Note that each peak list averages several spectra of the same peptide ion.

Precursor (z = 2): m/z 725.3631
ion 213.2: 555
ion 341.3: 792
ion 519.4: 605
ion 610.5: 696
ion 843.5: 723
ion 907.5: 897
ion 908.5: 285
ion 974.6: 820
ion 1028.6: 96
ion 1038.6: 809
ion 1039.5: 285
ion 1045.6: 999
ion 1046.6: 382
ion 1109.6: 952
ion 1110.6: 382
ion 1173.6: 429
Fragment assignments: 1109.6 (y9), 907.5 (y7), 1038.6 (y8), 341.3 (b3), 519.4 (y4), 213.2 (b2), 1110.6 (y9 iso1), 908.5 (y7 iso1), 1039.5 (y8 iso1)
Top candidate: VLQAMQLM[Oxidation]TENR
Match confidence: highly likely
Modified residues: oxidation on M8
Explained intensity: 57%

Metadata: Source organism: Zea mays. Peptides were fragmented with HCD. Fragment m/z values are accurate only to about 0.5.